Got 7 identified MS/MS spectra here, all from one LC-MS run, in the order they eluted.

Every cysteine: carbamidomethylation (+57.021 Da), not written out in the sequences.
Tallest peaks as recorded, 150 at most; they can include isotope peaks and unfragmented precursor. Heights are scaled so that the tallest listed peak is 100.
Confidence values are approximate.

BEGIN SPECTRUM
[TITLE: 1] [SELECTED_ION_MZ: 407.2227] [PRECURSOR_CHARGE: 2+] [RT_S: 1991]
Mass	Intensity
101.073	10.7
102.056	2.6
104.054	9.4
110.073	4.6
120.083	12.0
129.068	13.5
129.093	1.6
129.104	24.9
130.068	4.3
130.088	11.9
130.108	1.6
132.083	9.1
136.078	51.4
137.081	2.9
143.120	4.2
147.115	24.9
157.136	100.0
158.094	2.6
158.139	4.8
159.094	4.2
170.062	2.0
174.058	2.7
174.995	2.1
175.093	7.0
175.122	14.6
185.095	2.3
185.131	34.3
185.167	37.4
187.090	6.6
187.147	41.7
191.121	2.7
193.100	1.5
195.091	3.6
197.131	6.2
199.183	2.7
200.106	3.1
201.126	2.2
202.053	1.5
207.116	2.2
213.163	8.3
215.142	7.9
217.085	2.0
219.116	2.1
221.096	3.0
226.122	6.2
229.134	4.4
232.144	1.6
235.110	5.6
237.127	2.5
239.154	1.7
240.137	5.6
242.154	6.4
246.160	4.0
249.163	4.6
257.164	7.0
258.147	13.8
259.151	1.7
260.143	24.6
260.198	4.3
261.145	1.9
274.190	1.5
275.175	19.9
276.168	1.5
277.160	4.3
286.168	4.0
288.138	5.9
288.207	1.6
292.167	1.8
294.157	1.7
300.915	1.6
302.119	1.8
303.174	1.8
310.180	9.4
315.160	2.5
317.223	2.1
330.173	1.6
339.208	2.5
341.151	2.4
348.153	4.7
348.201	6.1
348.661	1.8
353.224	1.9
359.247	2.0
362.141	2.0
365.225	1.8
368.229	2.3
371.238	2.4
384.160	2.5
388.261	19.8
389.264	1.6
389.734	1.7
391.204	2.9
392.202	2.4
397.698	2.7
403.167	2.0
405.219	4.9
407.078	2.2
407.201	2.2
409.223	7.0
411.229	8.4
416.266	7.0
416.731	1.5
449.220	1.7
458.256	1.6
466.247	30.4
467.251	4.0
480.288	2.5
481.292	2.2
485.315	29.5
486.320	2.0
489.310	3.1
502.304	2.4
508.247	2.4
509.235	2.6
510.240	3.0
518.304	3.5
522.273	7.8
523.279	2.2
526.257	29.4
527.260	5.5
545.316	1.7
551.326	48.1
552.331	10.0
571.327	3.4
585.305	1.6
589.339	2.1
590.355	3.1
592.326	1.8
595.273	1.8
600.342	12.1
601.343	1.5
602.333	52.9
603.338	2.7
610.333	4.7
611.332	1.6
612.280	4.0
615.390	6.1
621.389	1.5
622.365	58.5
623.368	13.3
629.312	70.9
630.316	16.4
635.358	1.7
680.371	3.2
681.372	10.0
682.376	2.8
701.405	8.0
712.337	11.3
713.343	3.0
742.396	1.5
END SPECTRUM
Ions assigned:
y1+ +R	175.122
y2+ +A	246.160
y3+ +Y	409.223
y4+ +G	466.247
y5+ +Y	629.312
y5++	315.160
y6+ +I	742.396
b2+ +AI	185.131
b3+ +Y	348.201
b4+ +G	405.219
y1-NH3+	158.094
y2-NH3+	229.134
y3-NH3+	392.202
y4-NH3+	449.220
y5-NH3+	612.280
a2+	157.136
internal-YGY	384.160
imm Y	136.078
imm Y isotope	137.081
a2+ isotope	158.139
y4+ isotope	467.251
y5+ isotope	630.316
Possible sequences:
1. AIYGYAR | 99%
Mods: none
Matched intensity: 30%
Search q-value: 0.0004
Likely also present: LVGEGIAR, charge 2, m/z 407.75; its peaks: b2+ 213.163, y3+ 359.247, y4+ 416.266, y5+ 545.316, y6+ 602.333, y7+ 701.405

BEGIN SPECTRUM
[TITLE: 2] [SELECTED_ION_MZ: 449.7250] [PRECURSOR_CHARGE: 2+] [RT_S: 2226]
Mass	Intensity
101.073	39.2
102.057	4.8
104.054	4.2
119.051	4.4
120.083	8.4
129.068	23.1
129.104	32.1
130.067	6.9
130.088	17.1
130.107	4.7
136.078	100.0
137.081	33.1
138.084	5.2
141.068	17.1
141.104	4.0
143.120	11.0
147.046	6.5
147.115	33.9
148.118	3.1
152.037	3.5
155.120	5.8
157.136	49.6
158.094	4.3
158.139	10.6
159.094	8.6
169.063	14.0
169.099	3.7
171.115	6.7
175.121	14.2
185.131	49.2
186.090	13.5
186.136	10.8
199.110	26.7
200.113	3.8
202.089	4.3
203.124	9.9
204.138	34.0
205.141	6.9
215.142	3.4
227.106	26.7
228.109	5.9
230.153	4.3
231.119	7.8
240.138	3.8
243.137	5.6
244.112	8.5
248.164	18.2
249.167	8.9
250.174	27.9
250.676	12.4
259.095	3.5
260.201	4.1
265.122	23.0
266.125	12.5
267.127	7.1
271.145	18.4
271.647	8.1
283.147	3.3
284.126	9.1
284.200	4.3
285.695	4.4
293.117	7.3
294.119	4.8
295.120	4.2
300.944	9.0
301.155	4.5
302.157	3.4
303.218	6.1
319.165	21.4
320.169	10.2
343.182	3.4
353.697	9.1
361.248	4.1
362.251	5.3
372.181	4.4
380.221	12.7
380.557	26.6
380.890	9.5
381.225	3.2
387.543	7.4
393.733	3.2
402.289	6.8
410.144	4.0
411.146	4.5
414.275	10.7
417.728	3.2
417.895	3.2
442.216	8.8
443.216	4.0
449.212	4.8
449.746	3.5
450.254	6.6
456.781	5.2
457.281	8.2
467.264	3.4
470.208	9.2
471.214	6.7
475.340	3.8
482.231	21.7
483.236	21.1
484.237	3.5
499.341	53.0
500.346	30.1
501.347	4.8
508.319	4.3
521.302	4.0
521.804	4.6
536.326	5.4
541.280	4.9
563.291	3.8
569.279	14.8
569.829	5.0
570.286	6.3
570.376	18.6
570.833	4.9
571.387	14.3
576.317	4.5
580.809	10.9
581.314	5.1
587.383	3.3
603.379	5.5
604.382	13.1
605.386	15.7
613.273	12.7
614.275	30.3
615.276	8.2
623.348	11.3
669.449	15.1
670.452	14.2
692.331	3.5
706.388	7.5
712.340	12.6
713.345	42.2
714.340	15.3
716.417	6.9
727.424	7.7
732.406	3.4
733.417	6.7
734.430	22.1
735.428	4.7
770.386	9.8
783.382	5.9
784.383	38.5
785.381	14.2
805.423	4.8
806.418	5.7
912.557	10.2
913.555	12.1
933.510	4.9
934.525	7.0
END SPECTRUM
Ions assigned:
y1+ +K	147.115
y2+ +L	260.201
y4+ +TF	508.319
y5+ +D	623.348
y6+ +M[+15.9949]	770.386
b2+ +GA	129.068
y1-H2O+	129.104
y1-NH3+	130.088
y6-CH4SO+	706.388
a2+	101.073
precursor-CH4SO++	417.728
imm M	104.054
imm F	120.083
y1-H2O+ isotope	130.107
y1+ isotope	148.118
Possible sequences:
1. GAM[+15.9949]DTFLK | 90%
Mods: oxidation on M3
Matched intensity: 12%
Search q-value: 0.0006
Likely also present: IAVMYDGK, charge 2, m/z 448.74; its peaks: b2+ 185.131, y2+ 204.138, b3+ 284.200, y3+ 319.165, y4+ 482.231, y5+ 613.273, y6+ 712.340, y7+ 783.382

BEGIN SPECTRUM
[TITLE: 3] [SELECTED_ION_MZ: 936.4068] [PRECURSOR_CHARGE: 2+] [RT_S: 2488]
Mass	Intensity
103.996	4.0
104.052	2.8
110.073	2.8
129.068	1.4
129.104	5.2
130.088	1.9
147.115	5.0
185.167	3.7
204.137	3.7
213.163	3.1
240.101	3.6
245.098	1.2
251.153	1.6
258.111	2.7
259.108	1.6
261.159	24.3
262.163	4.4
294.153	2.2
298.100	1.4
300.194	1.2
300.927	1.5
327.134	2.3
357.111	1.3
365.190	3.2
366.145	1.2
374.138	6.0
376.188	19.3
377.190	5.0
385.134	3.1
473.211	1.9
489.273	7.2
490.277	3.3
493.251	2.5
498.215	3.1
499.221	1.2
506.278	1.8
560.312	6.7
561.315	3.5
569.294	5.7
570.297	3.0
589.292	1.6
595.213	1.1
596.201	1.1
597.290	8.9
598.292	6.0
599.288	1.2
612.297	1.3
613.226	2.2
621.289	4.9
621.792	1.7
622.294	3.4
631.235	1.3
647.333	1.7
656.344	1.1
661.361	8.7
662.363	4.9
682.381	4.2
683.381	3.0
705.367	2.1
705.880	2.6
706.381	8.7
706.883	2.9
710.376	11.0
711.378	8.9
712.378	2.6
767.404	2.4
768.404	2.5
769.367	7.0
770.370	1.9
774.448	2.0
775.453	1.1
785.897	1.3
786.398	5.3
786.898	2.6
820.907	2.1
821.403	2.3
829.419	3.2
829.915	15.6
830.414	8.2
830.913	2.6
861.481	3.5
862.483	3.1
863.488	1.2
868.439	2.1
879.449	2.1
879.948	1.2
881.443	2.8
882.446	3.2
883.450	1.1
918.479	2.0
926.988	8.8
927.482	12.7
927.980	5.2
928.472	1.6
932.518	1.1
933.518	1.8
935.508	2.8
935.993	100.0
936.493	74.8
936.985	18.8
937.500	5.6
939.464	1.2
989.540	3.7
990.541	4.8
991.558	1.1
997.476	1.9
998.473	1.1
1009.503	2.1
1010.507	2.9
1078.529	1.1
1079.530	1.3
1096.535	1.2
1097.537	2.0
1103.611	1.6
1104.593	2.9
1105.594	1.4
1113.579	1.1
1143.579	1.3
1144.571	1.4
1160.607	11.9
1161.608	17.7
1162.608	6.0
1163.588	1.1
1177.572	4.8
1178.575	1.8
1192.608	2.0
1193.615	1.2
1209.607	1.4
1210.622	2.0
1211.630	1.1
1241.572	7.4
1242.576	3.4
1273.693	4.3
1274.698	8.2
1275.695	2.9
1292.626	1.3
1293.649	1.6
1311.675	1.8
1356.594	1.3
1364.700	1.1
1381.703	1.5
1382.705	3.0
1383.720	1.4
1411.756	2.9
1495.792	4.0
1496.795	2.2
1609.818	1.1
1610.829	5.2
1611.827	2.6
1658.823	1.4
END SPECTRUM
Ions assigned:
y1+ +K	147.115
y2+ +M[+15.9949]	294.153
y3+ +A	365.190
y4+ +Q	493.251
y6+ +FE	769.367
y7+ +V	868.439
y8+ +E	997.476
y10+ +PM[+15.9949]	1241.572
y10++	621.289
y11+ +D	1356.594
b2+ +EQ	258.111
b6+	631.235
y1-H2O+	129.104
y1-NH3+	130.088
y6-CH4SO+	705.367
y10-CH4SO+	1177.572
y10-CH4SO++	589.292
b2-H2O+	240.101
b3-H2O+	327.134
b6-H2O+	613.226
imm M	104.052
y10++ isotope	621.792
y6+ isotope	770.370
y8+ isotope	998.473
y10-CH4SO+ isotope	1178.575
y10+ isotope	1242.576
Possible sequences:
1. EQSGNDPM[+15.9949]EVFEQAM[+15.9949]K | 90%
Mods: oxidation on M8 and oxidation on M15
Matched intensity: 11%
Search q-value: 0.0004
Likely also present: LVSCHLGNGASITAIDGGK, charge 2, m/z 935.49; its peaks: y2+ 204.137, b2+ 213.163, y3+ 261.159, b3+ 300.194, y4+ 376.188, y5+ 489.273, y6+ 560.312, b5+ 597.290, y7+ 661.361, b6+ 710.376, y8+ 774.448, y9+ 861.481, b8+ 881.443, y10+ 932.518, y11+ 989.540, b10+ 1009.503, b11+ 1096.535, y13+ 1160.607, y14+ 1273.693, b14+ 1381.703, b16+ 1609.818

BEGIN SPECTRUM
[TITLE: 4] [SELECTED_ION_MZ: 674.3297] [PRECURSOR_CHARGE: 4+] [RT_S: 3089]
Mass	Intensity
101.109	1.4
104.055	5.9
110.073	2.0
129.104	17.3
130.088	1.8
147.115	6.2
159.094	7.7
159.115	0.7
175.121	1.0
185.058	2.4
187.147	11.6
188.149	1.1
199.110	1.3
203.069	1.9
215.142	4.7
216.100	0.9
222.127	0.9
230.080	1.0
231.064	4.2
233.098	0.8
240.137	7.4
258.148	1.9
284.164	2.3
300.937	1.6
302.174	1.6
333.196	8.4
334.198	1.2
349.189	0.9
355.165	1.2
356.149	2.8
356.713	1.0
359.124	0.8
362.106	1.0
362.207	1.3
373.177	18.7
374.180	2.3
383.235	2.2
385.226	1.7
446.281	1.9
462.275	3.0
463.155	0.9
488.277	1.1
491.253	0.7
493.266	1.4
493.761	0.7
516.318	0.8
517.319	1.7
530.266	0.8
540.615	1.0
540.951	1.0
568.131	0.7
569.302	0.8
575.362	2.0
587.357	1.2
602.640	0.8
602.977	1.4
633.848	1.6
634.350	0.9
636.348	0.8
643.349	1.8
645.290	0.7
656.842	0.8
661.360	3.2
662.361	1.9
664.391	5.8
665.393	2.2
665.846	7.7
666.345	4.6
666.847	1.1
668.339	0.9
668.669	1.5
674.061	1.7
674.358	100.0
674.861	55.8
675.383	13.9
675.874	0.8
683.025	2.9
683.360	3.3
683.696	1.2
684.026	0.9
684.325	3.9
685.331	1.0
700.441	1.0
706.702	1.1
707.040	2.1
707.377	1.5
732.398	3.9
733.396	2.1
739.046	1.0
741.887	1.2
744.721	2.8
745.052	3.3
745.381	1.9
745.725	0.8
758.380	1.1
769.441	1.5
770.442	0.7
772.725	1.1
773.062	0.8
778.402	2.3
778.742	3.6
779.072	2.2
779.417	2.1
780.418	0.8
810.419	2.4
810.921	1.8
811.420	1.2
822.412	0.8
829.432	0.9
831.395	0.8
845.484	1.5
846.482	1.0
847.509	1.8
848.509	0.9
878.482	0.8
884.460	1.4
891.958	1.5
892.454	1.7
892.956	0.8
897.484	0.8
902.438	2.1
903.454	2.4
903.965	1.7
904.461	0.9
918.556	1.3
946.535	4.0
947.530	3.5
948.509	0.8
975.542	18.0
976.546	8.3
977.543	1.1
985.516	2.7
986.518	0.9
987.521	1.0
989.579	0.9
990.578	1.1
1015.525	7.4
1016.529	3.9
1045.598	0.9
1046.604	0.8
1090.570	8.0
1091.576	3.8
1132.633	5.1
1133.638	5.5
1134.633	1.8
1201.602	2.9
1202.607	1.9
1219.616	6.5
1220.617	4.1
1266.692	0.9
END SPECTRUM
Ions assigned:
y1+ +R	175.121
y3+ +SS	349.189
y4+ +I	462.275
y5+ +I	575.362
y6++ +H	356.713
y7+ +G	769.441
y7++	385.226
y8+ +D	884.460
y9+ +T	985.516
y9++	493.266
y12+ +PAI	1266.692
y12++	633.848
y14++ +DT	741.887
y15++ +H	810.419
y15+++	540.615
y16++ +W	903.454
y16+++	602.640
y19+++ +GAI	683.025
y20+++ +A	706.702
y21+++ +N	744.721
y22+++ +T	778.402
b2+ +DD	231.064
b3+ +M	362.106
b4+ +T	463.155
y19-NH3++	1015.525
a2+	203.069
internal-TPAI	383.235
imm M	104.055
imm H	110.073
imm W	159.094
y15+++ isotope	540.951
y16+++ isotope	602.977
y12++ isotope	634.350
y19+++ isotope	683.360
y19+++ 2nd isotope	683.696
y19+++ 3rd isotope	684.026
y20+++ isotope	707.040
y20+++ 2nd isotope	707.377
y21+++ isotope	745.052
y21+++ 2nd isotope	745.381
y7+ isotope	770.442
y22+++ isotope	778.742
y22+++ 2nd isotope	779.072
y15++ isotope	810.921
y15++ 2nd isotope	811.420
y9+ isotope	986.518
y9+ 2nd isotope	987.521
Possible sequences:
1. DDMTNAGAIWHDTPAITDGHIISSR | 99%
Mods: none
Matched intensity: 18%
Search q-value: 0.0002
Likely also present: TISVTLAGIEGSAK, charge 2, m/z 673.89; its peaks: y1+ 147.115, b2+ 215.142, b3+ 302.174, y4+ 362.207, y5+ 491.253, y7+ 661.360, y8+ 732.398, y9+ 845.484, y10+ 946.535, y11+ 1045.598, y12+ 1132.633

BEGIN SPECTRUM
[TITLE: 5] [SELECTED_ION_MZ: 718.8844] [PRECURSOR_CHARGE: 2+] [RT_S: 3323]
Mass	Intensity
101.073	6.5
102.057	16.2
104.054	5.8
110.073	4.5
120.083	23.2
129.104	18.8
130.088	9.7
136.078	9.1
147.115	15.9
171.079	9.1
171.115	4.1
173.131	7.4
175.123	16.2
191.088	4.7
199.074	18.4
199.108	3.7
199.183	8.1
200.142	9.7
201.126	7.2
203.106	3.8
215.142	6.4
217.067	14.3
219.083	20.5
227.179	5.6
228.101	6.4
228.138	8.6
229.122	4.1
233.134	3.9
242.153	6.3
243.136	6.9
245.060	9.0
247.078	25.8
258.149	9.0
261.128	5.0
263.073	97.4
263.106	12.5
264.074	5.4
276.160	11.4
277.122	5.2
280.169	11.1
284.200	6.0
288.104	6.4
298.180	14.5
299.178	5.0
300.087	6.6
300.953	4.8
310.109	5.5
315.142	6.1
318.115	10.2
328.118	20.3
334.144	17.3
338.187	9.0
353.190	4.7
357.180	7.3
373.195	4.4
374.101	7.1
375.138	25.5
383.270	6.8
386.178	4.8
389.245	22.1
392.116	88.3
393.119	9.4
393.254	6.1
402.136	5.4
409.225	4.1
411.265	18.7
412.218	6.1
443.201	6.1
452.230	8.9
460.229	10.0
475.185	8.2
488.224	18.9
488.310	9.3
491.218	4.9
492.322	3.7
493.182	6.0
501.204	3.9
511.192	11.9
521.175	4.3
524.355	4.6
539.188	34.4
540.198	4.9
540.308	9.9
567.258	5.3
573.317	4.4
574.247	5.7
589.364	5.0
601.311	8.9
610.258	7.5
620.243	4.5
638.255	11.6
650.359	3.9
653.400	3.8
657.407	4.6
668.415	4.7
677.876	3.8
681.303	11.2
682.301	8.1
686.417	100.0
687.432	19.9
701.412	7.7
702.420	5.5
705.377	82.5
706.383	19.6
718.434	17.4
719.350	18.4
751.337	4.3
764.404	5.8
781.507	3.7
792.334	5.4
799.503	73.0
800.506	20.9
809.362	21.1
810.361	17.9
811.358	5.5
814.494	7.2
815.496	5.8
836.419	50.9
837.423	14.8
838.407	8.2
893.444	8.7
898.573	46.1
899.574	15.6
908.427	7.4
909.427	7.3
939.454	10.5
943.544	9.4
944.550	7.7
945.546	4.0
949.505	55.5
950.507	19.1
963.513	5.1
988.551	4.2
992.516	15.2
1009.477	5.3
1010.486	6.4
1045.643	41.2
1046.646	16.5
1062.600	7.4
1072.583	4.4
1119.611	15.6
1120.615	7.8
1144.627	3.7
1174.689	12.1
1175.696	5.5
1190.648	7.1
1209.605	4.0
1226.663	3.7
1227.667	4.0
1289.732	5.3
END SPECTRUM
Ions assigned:
y1+ +K	147.115
y2+ +E	276.160
y3+ +I	389.245
y4+ +V	488.310
y5+ +T	589.364
y6+ +P	686.417
y7+ +L	799.503
y8+ +V	898.573
y9+ +F	1045.643
y10+ +E	1174.689
b2+ +M[+15.9949]D	263.073
b3+ +E	392.116
b4+ +F	539.188
b5+ +V	638.255
b6+ +L	751.337
y1-H2O+	129.104
y1-NH3+	130.088
y2-H2O+	258.149
b2-CH4SO+	199.074
b2-H2O+	245.060
b3-CH4SO+	328.118
b4-CH4SO+	475.185
b4-H2O+	521.175
b5-H2O+	620.243
a4+	511.192
a5+	610.258
internal-PT-CO	171.115
internal-TV-CO	173.131
internal-PT	199.108
internal-TV	201.126
internal-IE-CO	215.142
internal-IE	243.136
internal-EF	277.122
internal-PTV-H2O	280.169
internal-PTV	298.180
internal-VLPT	411.265
internal-DEFV	491.218
internal-PTVIE	540.308
imm E	102.057
imm M	104.054
imm F	120.083
b2+ isotope	264.074
b3+ isotope	393.119
y7+ isotope	800.506
y8+ isotope	899.574
y9+ isotope	1046.646
y10+ isotope	1175.696
Possible sequences:
1. M[+15.9949]DEFVLPTVIEK | 99%
Mods: oxidation on M1
Matched intensity: 47%
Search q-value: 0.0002
Likely also present: KPYVVNIEEATVQNDNYR, charge 3, m/z 718.04; its peaks: y1+ 175.123, y2+ 338.187, y3+ 452.230, y4+ 567.258, y5+ 681.303, b6+ 701.412, y6+ 809.362, b7+ 814.494, b8+ 943.544, y8+ 1009.477, b9+ 1072.583

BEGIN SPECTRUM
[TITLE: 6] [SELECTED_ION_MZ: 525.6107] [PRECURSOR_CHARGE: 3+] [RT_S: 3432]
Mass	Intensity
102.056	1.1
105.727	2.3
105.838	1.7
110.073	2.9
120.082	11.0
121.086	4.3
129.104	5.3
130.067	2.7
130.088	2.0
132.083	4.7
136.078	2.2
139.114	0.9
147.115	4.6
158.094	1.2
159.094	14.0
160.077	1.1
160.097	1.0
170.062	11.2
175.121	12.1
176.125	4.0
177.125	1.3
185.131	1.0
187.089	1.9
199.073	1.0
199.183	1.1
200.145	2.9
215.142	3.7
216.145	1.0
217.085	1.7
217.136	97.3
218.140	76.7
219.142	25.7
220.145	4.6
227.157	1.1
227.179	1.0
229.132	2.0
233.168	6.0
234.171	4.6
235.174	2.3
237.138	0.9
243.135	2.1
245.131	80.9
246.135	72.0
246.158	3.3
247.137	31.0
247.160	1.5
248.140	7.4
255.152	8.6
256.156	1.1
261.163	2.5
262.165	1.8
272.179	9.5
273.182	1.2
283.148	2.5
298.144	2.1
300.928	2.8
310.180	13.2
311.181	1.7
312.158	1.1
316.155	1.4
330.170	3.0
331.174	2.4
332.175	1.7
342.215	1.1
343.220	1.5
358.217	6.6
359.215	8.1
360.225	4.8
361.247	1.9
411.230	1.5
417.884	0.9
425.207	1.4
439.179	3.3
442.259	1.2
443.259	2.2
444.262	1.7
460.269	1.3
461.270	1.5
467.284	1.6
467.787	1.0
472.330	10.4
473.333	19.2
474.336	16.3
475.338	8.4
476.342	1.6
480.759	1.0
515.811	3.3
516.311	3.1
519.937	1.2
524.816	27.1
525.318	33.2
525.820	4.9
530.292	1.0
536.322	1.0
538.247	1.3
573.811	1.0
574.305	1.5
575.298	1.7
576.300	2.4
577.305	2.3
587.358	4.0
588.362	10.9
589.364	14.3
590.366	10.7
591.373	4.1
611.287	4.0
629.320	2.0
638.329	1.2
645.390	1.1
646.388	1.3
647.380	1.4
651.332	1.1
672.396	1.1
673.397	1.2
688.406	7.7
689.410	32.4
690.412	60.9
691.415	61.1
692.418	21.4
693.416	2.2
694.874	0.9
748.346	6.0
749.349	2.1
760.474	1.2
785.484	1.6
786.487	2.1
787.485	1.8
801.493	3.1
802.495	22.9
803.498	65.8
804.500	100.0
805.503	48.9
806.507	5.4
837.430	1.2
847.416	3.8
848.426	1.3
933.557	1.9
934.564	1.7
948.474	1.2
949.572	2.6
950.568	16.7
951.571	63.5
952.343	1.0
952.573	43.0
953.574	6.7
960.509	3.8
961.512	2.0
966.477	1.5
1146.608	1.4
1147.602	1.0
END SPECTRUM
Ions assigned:
y1+ +K	147.115
y2+ +Y	310.180
y3+ +D	425.207
y4+ +W	611.287
y5+ +H	748.346
y6+ +V	847.416
y7+ +L	960.509
y7++	480.759
y8++ +V	530.292
y9+ +S	1146.608
y9++	573.811
y10++ +E	638.329
y11++ +L	694.874
y1-H2O+	129.104
y1-NH3+	130.088
y10-H2O++	629.320
a2+	272.179
precursor-NH3+++	519.937
imm E	102.056
imm H	110.073
imm Y	136.078
imm W	159.094
imm W isotope	160.097
a2+ isotope	273.182
y2+ isotope	311.181
y5+ isotope	749.349
y6+ isotope	848.426
y7+ isotope	961.512
y9+ isotope	1147.602
Possible sequences:
1. WLESVLVHWDYK | 90%
Mods: none
Matched intensity: 7%
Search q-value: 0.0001

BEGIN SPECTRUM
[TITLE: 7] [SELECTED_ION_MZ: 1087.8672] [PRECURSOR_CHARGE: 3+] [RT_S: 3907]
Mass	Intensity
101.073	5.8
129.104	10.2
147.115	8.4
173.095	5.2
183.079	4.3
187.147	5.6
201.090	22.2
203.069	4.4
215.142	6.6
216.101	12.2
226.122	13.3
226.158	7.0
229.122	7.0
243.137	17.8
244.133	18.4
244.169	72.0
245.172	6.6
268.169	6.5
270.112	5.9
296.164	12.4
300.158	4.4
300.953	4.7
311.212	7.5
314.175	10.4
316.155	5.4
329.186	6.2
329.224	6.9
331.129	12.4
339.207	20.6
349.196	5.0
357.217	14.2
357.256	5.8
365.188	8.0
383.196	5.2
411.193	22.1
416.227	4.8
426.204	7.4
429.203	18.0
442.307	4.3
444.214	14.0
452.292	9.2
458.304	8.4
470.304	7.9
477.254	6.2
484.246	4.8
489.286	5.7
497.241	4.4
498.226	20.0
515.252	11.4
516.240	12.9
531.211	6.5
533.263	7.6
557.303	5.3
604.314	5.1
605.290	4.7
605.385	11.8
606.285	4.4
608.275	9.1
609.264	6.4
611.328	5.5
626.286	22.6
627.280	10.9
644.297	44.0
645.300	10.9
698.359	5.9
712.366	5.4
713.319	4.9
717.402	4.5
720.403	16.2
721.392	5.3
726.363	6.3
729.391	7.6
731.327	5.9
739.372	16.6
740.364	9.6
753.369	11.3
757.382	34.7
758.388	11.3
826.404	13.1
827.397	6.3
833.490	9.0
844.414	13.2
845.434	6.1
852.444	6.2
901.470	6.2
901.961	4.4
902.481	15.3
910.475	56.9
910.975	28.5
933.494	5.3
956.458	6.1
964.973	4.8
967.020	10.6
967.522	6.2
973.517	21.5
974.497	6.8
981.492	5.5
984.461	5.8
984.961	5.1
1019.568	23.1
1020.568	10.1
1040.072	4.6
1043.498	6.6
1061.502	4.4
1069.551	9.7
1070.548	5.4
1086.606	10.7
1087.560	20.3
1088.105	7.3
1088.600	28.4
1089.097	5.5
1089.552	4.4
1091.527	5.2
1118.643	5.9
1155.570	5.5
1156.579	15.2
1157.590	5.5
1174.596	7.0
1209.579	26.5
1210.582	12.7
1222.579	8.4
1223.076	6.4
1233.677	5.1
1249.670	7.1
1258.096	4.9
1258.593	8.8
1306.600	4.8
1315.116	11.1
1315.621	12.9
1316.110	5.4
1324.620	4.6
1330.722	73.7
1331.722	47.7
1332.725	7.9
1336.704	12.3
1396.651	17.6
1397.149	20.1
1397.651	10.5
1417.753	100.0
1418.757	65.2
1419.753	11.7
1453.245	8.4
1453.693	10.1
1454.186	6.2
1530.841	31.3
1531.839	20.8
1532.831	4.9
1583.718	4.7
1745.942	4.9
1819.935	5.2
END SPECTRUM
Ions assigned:
y1+ +K	147.115
y3+ +AM	349.196
y4+ +Q	477.254
y6+ +FE	753.369
y7+ +V	852.444
y8+ +E	981.492
y10+ +PM	1209.579
y10++	605.290
y11+ +D	1324.620
y17++	984.461
y19++ +TI	1091.527
y21++ +FD	1222.579
y22++ +A	1258.096
y23++ +N	1315.116
y24++ +Y	1396.651
b3+ +AAT	244.133
b4+ +I	357.217
b5+ +L	470.304
y1-H2O+	129.104
y11-H2O+	1306.600
b3-H2O+	226.122
b4-H2O+	339.207
b5-H2O+	452.292
a4+	329.224
a5+	442.307
imm Q	101.073
y17++ isotope	984.961
y10+ isotope	1210.582
y21++ isotope	1223.076
y22++ isotope	1258.593
y23++ isotope	1315.621
y24++ isotope	1397.149
y24++ 2nd isotope	1397.651
Possible sequences:
1. AATILYNAFDTIKEQSGNDPMEVFEQAMK | 90%
Mods: none
Matched intensity: 18%
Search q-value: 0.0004

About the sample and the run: Five meat-spoiling bacteria (Brochothrix thermosphacta and four lactic acid bacteria of the genera Carnobacterium and Leuconostoc) were grown in a meat simulation medium under constant aeration with air, 100% N2, 30% CO2/70% O2 or 30% CO2/70% N2. The study asks how oxygen and carbon dioxide reshape each species' proteome, using label-free quantitative proteomics of exponential-phase cells from triplicate cultures. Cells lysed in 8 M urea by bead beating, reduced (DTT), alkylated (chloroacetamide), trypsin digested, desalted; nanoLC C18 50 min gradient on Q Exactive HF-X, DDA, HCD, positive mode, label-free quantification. Recorded for this sample: material: bacterial cells; medium: meat simulation medium; time: exponential growth phase. Proteins were cut into peptides with trypsin. Fragmentation by HCD; spectra measured on Q Exactive HF-X.